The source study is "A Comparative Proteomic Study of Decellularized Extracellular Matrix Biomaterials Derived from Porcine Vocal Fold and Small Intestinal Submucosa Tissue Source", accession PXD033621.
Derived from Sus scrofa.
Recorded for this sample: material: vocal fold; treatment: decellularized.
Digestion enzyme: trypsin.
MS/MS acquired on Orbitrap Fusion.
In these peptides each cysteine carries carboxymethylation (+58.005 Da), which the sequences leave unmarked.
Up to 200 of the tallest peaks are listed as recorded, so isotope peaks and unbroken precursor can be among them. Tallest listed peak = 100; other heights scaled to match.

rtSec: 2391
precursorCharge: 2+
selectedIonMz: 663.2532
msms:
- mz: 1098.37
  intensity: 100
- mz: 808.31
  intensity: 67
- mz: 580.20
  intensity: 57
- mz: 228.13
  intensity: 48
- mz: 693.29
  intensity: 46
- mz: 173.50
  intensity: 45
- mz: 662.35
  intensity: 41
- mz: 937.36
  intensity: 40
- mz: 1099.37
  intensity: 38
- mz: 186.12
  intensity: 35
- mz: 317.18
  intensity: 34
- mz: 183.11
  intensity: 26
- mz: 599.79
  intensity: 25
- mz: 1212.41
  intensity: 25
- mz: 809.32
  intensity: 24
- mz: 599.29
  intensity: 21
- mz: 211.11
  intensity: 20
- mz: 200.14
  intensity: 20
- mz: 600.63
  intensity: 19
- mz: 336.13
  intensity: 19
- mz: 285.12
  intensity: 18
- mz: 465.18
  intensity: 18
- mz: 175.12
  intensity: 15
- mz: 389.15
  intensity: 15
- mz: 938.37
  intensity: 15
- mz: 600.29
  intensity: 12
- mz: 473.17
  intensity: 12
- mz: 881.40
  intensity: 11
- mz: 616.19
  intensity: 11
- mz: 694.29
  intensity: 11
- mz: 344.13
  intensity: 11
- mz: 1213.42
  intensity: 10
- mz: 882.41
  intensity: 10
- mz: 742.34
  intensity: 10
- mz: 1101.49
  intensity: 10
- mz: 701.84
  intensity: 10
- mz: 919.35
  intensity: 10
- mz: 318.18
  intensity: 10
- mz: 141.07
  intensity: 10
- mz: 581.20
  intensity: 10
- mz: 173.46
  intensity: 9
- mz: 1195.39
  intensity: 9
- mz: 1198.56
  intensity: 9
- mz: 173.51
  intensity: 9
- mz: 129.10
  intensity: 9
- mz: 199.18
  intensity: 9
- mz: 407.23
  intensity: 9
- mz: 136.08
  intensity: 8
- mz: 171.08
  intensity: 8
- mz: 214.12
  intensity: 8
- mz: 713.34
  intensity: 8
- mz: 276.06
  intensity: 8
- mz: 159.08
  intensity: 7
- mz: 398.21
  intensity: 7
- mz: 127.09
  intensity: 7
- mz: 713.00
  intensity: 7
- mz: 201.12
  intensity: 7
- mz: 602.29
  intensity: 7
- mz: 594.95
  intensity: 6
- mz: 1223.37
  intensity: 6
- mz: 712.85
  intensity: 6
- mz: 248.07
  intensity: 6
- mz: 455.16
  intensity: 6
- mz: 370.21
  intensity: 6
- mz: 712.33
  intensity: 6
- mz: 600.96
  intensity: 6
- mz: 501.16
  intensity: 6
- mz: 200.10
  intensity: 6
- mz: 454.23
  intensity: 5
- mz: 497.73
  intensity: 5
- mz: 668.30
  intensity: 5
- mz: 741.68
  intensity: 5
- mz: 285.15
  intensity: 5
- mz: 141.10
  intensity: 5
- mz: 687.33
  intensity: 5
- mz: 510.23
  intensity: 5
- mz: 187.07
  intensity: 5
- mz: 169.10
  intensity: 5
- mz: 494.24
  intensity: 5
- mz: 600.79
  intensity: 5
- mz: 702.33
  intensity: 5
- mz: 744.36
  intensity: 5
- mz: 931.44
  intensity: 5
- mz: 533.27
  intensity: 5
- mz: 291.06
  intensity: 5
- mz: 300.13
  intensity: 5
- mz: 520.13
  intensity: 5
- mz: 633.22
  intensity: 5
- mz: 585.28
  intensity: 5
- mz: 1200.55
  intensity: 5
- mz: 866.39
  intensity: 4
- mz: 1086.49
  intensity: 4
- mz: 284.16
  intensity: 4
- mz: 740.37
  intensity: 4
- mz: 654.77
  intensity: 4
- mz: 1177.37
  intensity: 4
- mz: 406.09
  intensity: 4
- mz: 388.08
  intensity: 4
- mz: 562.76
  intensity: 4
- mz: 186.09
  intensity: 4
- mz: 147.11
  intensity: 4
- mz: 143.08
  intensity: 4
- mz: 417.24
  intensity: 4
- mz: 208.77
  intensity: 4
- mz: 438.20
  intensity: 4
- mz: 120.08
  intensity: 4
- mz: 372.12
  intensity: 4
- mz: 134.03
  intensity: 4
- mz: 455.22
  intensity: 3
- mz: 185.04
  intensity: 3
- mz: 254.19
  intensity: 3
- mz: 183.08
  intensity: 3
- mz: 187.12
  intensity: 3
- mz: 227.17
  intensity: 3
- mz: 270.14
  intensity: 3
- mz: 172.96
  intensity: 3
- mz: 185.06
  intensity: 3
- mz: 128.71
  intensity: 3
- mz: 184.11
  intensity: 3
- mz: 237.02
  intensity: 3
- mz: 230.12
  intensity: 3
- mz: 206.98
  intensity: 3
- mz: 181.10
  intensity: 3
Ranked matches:
1) LNCEDIDECR (almost certain)
Modified residues: only the fixed ones | Molecular formula: C50H80N14O24S2 | Share of listed intensity explained: 46% | Bonds covered: 9 of 9 | Residues whose order the peaks leave open: none
Interpreted peaks: y8 = 1098.37, y6 = 808.31, y4 = 580.20, b2 = 228.13, y5 = 693.29, y7 = 937.36, y8 isotope = 1099.37, y9 = 1212.41, y6 isotope = 809.32, b2-NH3 = 211.11, a2 = 200.14, y2 = 336.13, y3 = 465.18, y1 = 175.12, b3 = 389.15, b5-NH3 = 616.19, y5 isotope = 694.29, y7-H2O = 919.35, y4 isotope = 581.20, y9-NH3 = 1195.39, int. NC = 276.06, int. NC-CO = 248.07, b4-NH3 = 501.16, int. CE = 291.06, int. NCED = 520.13, b5 = 633.22, int. CED = 406.09, int. CED-H2O = 388.08, b3-NH3 = 372.12